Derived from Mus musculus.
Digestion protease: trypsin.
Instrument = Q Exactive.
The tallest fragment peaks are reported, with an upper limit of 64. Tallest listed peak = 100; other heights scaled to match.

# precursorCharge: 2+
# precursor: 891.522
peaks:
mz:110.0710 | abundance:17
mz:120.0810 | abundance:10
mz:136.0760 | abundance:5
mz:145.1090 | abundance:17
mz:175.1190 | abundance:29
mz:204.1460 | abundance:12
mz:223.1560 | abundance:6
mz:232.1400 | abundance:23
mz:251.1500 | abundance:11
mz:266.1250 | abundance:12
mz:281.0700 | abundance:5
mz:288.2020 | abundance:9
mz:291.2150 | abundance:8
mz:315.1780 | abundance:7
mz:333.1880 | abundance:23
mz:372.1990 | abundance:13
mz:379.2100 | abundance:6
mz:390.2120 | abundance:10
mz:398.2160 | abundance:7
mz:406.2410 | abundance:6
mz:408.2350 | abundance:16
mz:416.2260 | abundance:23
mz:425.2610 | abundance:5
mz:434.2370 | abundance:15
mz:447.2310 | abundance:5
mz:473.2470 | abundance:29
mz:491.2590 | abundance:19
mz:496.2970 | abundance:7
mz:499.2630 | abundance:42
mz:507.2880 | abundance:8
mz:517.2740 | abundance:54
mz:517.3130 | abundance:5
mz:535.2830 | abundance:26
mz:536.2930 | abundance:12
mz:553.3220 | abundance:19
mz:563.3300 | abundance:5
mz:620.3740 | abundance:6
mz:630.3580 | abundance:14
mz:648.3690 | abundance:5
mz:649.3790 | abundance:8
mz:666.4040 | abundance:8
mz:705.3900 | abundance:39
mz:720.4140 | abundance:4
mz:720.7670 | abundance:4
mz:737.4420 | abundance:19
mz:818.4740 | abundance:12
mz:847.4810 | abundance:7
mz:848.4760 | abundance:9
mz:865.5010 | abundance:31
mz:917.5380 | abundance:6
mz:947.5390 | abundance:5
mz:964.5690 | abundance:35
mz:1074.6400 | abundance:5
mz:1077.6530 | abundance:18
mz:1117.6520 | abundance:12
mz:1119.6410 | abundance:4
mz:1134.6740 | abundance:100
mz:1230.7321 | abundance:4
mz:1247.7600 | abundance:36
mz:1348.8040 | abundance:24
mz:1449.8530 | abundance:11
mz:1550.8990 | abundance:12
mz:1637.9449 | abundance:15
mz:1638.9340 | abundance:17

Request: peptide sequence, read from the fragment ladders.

Precursor record: m/z 891.522 | charge 2+ | neutral mass 1781.029 Da.

In the y series, reading runs from the C-terminus and begins at water plus a proton (19.018):
y1 175.1190: +156.1012 = R
y2 288.2020: +113.0830 = L/I
y3 425.2610: +137.0590 = H
y4 496.2970: +71.0360 = A
y5 553.3220: +57.0250 = G
y6 666.4040: +113.0820 = L/I
y7 737.4420: +71.0380 = A
y8 865.5010: +128.0590 = Q
y9 964.5690: +99.0680 = V
y10 1077.6530: +113.0840 = L/I
y11 1134.6740: +57.0210 = G
y12 1247.7600: +113.0860 = L/I
y13 1348.8040: +101.0440 = T
y14 1449.8530: +101.0490 = T
y15 1550.8990: +101.0460 = T
Taking the last y ion from MH+ leaves 231.14 = S with the terminal +144.10

The b ions, taken from the N-terminus, build up from a proton (1.007):
b1 232.1400: +231.1327 = S with the terminal +144.10
b2 333.1880: +101.0480 = T
b3 434.2370: +101.0490 = T
b4 535.2830: +101.0460 = T
b5 648.3690: +113.0860 = L/I
b6 705.3900: +57.0210 = G
b7 818.4740: +113.0840 = L/I
b8 917.5380: +99.0640 = V

The peptide in the match is [+144.1021]-STTTIGLVQALGAHLR, at 1781.028 Da by calculation. These steps cannot tell L from I.

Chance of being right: 99%
Assigned peaks: [(110.0710, "H immonium"), (145.1090, "whole tag"), (175.1190, "y1"), (204.1460, "a1"), (223.1560, "HL-CO internal"), (232.1400, "b1"), (251.1500, "HL internal"), (266.1250, "GAH internal"), (288.2020, "y2"), (315.1780, "b2-H2O"), (333.1880, "b2"), (379.2100, "LGAH internal"), (406.2410, "a3"), (408.2350, "y3-NH3"), (416.2260, "b3-H2O"), (425.2610, "y3"), (434.2370, "b3"), (496.2970, "y4"), (507.2880, "a4"), (517.2740, "b4-H2O"), (535.2830, "b4"), (536.2930, "y5-NH3"), (553.3220, "y5"), (620.3740, "a5"), (630.3580, "b5-H2O"), (648.3690, "b5"), (649.3790, "y6-NH3"), (666.4040, "y6"), (705.3900, "b6"), (720.4140, "y7-NH3"), (737.4420, "y7"), (818.4740, "b7"), (848.4760, "y8-NH3"), (865.5010, "y8"), (917.5380, "b8"), (947.5390, "y9-NH3"), (964.5690, "y9"), (1077.6530, "y10"), (1117.6520, "y11-NH3"), (1134.6740, "y11"), (1230.7321, "y12-NH3"), (1247.7600, "y12"), (1348.8040, "y13"), (1449.8530, "y14"), (1550.8990, "y15")]